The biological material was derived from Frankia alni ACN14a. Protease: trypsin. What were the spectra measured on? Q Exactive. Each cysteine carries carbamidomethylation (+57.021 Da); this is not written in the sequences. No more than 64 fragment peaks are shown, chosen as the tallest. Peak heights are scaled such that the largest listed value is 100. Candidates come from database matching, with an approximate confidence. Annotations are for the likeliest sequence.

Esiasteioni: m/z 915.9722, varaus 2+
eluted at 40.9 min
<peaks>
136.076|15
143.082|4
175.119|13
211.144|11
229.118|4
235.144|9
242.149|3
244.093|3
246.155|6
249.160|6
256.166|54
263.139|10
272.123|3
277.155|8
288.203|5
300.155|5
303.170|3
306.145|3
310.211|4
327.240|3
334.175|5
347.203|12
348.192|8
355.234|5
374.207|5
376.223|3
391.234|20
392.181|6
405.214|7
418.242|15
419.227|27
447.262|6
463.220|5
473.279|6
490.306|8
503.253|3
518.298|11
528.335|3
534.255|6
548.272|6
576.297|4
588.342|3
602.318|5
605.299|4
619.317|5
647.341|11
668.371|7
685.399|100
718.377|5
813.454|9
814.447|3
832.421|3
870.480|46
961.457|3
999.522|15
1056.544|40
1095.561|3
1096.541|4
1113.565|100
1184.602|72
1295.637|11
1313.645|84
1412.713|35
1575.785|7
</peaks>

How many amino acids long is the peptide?
It has 19 residues.

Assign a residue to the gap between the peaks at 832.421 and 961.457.
That is a gap of 129.036, so it matches glutamate (E) (residue mass 129.043).

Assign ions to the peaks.
175.119 is y1, 246.155 is y2, 347.203 is y3, 418.242 is y4, 588.342 is y6, 685.399 is y7, 813.454 is y8, 870.480 is y9, 999.522 is y10, 1056.544 is y11, 1113.565 is y12, 1184.602 is y13, 1313.645 is y14, 1412.713 is y15, 1575.785 is y16, 143.082 is b2, 256.166 is b3, 419.227 is b4, 518.298 is b5, 647.341 is b6, 718.377 is b7, 832.421 is b9, 961.457 is b10, 668.371 is y7-NH3, 1095.561 is y12-H2O, 1096.541 is y12-NH3, 1295.637 is y14-H2O, 391.234 is a4, 490.306 is a5, 229.118 is int(VE), 235.144 is int(YV-CO), 242.149 is int(GLA), 244.093 is int(GGE), 249.160 is int(LY-CO), 263.139 is int(YV), 277.155 is int(LY), 300.155 is int(VEA), 348.192 is int(ALY), 376.223 is int(LYV), 392.181 is int(YVE), 447.262 is int(ALYV), 463.220 is int(YVEA), 136.076 is Imm-Y

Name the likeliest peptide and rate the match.
1. AALYVEAGGEGQPGLATAR [99%]

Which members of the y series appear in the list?
y1, y2, y3, y4, y6, y7, y8, y9, y10, y11, y12, y13, y14, y15 and y16.

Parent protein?
Bifunctional purine biosynthesis protein PurH (purH, Q0RRJ4), residues 256 to 274.